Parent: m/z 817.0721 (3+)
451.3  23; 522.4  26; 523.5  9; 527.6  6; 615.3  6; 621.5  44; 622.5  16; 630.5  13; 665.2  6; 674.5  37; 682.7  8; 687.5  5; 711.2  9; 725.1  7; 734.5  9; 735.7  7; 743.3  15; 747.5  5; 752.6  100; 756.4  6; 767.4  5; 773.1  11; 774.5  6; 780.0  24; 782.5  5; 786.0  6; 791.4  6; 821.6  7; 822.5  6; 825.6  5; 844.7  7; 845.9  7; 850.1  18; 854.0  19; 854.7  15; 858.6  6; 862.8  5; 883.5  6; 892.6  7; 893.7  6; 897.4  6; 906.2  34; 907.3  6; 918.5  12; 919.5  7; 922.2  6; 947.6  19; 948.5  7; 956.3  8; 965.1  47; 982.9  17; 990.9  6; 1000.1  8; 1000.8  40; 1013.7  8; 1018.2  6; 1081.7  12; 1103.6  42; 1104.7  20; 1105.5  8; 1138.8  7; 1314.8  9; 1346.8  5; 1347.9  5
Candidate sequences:
* [Acetyl]-AAGDEEQGFRPLDEASLVAYIR | 0.99
Modifications: acetylation on the N-terminus; Theoretical neutral mass: 2448.1921 Da; Precursor error: +1.0 ppm; Matched intensity: 38%; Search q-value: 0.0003; Protein match: S-methyl-5-thioribose kinase (CFC21_026333, A0A9R1JCJ9); Order not fixed by the main ion series: A1-E5, F9-R10, P11-E14, I21-R22
Ion assignments:
m/z 621.5: y5
m/z 1103.6: b10
m/z 906.2: b17-H2O++
m/z 522.4: y4
m/z 451.3: y3
m/z 854.0: y15++
m/z 982.9: y17++
m/z 622.5: y5 M+1
m/z 743.3: b7
m/z 1081.7: b20++
m/z 918.5: y16++
m/z 734.5: y6
m/z 523.5: y4 M+1
m/z 1000.1: b19++
m/z 821.6: y7
m/z 892.6: y8
m/z 858.6: b16++
m/z 615.3: b6
m/z 1346.8: y12
m/z 1347.9: y12 M+1
m/z 825.6: y14++
m/z 782.5: b8-H2O

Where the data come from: Species in the dataset: Triticum aestivum and [Pennisetum] glaucum subsp. monodii. Experimental condition: extract: total protein, SDS-PAGE pre-fractionated, in-gel tryptic digest. Peptides were generated by digestion with trypsin. Measured on LTQ Orbitrap Elite (CID). MS2 resolution: low (0.5 m/z tolerance).